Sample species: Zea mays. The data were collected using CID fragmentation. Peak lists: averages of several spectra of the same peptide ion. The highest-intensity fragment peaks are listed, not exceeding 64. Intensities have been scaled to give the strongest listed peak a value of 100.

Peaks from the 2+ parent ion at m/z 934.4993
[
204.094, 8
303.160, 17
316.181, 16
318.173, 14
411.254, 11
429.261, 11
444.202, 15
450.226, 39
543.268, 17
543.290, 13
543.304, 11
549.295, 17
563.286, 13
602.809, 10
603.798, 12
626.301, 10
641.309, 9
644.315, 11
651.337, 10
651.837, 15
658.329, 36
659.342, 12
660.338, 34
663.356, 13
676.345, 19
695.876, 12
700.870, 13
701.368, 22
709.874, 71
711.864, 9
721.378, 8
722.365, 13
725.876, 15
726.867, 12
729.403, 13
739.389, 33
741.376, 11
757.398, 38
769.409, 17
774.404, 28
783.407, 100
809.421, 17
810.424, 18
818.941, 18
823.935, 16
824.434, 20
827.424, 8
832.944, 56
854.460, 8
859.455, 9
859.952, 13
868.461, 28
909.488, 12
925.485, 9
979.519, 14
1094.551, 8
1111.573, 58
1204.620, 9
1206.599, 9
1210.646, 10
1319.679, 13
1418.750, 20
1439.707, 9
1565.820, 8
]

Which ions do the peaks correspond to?
  204.09 y2
  303.16 y3
  450.23 y4
  549.30 y5
  1111.57 y11
  1210.65 y12
  1439.71 y14
  827.42 y16(2+)
  316.18 b3
  429.26 b4
  543.30 b5
  658.33 b6
  757.40 b7
  854.46 b8
  1206.60 b12
  603.80 b12(2+)
  1319.68 b13
  660.34 b13(2+)
  1418.75 b14
  709.87 b14(2+)
  1565.82 b15
  783.41 b15(2+)
  832.94 b16(2+)
  868.46 b17(2+)
  1094.55 y11-NH3
  411.25 b4-H2O
  641.31 b6-NH3
  739.39 b7-H2O
  651.34 b13-H2O(2+)
  651.84 b13-NH3(2+)
  700.87 b14-H2O(2+)
  701.37 b14-NH3(2+)
  774.40 b15-H2O(2+)
  823.94 b16-H2O(2+)
  824.43 b16-NH3(2+)
  859.46 b17-H2O(2+)
  859.95 b17-NH3(2+)
  729.40 a7
  925.49 p-H2O(2+)
  318.17 int(FVA)
  444.20 int(TLND)
  563.29 int(PGHGTI)
  659.34 b6 iso1

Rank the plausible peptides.
TITLNDVPGHGTIVFVAN, confident

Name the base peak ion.
m/z 783.407: b15(2+), the first 15 residues (TITLNDVPGHGTIVF), charge 2+.